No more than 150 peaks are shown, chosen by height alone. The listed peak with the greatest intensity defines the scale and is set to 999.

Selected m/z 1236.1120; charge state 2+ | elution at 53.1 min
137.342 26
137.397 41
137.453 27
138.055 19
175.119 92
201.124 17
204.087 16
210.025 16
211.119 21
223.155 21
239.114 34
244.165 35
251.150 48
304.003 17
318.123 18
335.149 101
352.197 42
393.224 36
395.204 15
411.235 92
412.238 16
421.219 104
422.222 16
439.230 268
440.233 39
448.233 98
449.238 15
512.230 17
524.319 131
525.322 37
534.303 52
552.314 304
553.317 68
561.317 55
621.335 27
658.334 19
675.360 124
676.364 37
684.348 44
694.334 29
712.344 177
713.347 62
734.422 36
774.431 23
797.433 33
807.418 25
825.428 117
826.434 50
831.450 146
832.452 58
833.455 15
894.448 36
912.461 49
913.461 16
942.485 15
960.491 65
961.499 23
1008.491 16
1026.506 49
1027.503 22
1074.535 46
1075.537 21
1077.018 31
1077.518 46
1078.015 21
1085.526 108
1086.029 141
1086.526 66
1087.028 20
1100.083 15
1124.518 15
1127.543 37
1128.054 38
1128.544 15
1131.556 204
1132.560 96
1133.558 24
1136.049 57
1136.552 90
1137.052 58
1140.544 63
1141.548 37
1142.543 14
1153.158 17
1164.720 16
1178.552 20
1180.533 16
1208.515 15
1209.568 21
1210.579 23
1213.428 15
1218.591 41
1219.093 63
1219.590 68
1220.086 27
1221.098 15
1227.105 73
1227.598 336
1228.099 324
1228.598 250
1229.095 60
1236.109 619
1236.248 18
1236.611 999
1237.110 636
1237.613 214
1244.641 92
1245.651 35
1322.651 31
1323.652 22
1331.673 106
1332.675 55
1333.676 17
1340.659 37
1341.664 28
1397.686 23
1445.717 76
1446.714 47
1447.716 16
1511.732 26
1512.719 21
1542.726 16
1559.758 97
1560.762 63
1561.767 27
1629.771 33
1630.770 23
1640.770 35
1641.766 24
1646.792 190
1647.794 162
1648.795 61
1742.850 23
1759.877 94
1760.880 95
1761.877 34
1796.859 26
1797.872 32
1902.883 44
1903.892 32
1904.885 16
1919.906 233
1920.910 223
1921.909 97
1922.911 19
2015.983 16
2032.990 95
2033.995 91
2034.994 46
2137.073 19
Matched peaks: y1 +R = 175.119, y2 +C[+57.0215] = 335.149, y3 +L = 448.233, y4 +L = 561.317, y5 +N = 675.360, y6 +V = 774.431, y7 +G = 831.450, y8 +E = 960.491, y9 +N = 1074.535, y10 +G = 1131.556, y11 +L = 1244.641, y12 +S = 1331.673, y13 +N = 1445.717, y14 +N = 1559.758, y15 +S = 1646.792, y16 +L = 1759.877, y17 +C[+57.0215] = 1919.906, y18 +L = 2032.990, y19²⁺ +H = 1085.526, y20²⁺ +T = 1136.049, b2 +SL = 201.124, b4 +TH = 439.230, b5 +L = 552.314, b6 +C[+57.0215] = 712.344, b7 +L = 825.428, b8 +S = 912.461, b9 +N = 1026.506, b10 +N = 1140.544, b12 +SL = 1340.659, b13 +G = 1397.686, b14 +N = 1511.732, b15 +E = 1640.770, b17 +GV = 1796.859, b20 +NLL = 2137.073, y2-NH3 = 318.123, y5-NH3 = 658.334, y8-H2O = 942.485, y14-NH3 = 1542.726, y15-NH3 = 1629.771, y16-NH3 = 1742.850, y17-NH3 = 1902.883, y19-NH3²⁺ = 1077.018, y20-NH3²⁺ = 1127.543, b4-H2O = 421.219, b5-H2O = 534.303, b6-H2O = 694.334, b7-H2O = 807.418, b8-H2O = 894.448, b9-H2O = 1008.491, b11-H2O = 1209.568, b12-H2O = 1322.651, a4 = 411.235, a5 = 524.319, a6 = 684.348, a7 = 797.433, prec-H2O²⁺ = 1227.105, prec²⁺ = 1236.109, internal-TH-CO = 211.119, internal-HL-CO = 223.155, internal-TH = 239.114, internal-HL = 251.150, internal-LTH = 352.197, internal-THLC[+57.0215] = 512.230, a4 M+1 = 412.238, b4-H2O M+1 = 422.222, b4 M+1 = 440.233, y3 M+1 = 449.238, a5 M+1 = 525.322, b5 M+1 = 553.317, y5 M+1 = 676.364, b6 M+1 = 713.347, b7 M+1 = 826.434, y7 M+1 = 832.452, y7 M+2 = 833.455, b8 M+1 = 913.461, y8 M+1 = 961.499, b9 M+1 = 1027.503, y9 M+1 = 1075.537, y19-NH3²⁺ M+1 = 1077.518, y19-NH3²⁺ M+2 = 1078.015, y19²⁺ M+1 = 1086.029, y19²⁺ M+2 = 1086.526, y19²⁺ M+3 = 1087.028, y20-NH3²⁺ M+1 = 1128.054, y10 M+1 = 1132.560, y10 M+2 = 1133.558, y20²⁺ M+1 = 1136.552, y20²⁺ M+2 = 1137.052, b10 M+1 = 1141.548, b10 M+2 = 1142.543, b11-H2O M+1 = 1210.579, prec²⁺ M+1 = 1236.611, prec²⁺ M+2 = 1237.110, prec²⁺ M+3 = 1237.613, y11 M+1 = 1245.651, b12-H2O M+1 = 1323.652, y12 M+1 = 1332.675, y12 M+2 = 1333.676, b12 M+1 = 1341.664, y13 M+1 = 1446.714, y13 M+2 = 1447.716, y14 M+1 = 1560.762, y14 M+2 = 1561.767, y15-NH3 M+1 = 1630.770, b15 M+1 = 1641.766, y15 M+1 = 1647.794, y15 M+2 = 1648.795, y16 M+1 = 1760.880, y16 M+2 = 1761.877, b17 M+1 = 1797.872, y17-NH3 M+1 = 1903.892, y17-NH3 M+2 = 1904.885, y17 M+1 = 1920.910, y17 M+2 = 1921.909, y17 M+3 = 1922.911, y18 M+1 = 2033.995, y18 M+2 = 2034.994
Candidates, best first:
1. SLTHLC[+57.0215]LSNNSLGNEGVNLLC[+57.0215]R, 99%
Modified residues: carbamidomethylation on C6 and carbamidomethylation on C21
Chemical formula: C101H171N33O35S2
Monoisotopic mass: 2470.2057 Da
Mass error: +1.5 ppm
From protein: NACHT, LRR and PYD domains-containing protein 5 (NLRP5, P59047)
Residues: 952-973
Organism: Homo sapiens
Residues whose order the peaks leave open: S1-L2

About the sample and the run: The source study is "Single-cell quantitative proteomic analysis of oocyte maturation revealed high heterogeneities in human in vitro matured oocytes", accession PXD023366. The sample derives from Homo sapiens. Sample conditions: material: oocyte (single cell); time: germinal vesicle stage; treatment: none (immature). The protease here was trypsin. Acquisition details: instrument Q Exactive HF, fragmentation HCD.